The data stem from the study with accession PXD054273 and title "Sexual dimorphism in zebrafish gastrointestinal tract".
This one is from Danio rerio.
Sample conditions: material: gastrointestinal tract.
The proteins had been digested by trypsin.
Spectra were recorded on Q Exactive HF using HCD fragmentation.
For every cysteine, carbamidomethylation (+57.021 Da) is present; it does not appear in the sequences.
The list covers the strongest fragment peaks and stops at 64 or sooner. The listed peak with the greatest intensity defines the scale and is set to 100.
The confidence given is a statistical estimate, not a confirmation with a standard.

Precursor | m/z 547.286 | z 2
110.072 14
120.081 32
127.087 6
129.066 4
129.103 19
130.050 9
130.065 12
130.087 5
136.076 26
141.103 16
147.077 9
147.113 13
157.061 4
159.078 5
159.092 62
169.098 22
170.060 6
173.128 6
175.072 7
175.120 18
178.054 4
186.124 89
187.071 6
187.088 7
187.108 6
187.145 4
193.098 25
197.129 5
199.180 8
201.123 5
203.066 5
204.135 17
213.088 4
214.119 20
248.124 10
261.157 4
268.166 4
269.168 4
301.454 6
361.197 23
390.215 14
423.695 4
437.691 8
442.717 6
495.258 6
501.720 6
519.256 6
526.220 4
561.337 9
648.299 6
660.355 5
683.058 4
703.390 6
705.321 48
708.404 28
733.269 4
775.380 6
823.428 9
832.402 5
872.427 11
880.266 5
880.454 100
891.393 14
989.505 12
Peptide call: NVGDFSLSVR
How sure: very strong, 99%
Also possible: n/a
Mods: none | Elemental formula: C47H76N14O16 | Calculated monoisotopic mass: 1092.5564 Da | Explained intensity: 35% | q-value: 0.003 | Organism: Danio rerio | Residues whose order the peaks leave open: N1-V2, S6-V9
Identified fragments:
  120.081 imm. F
  175.120 y(1)
  186.124 a(2)
  214.119 b(2)
  561.337 y(5)
  708.404 y(6)
  823.428 y(7)
  880.454 y(8)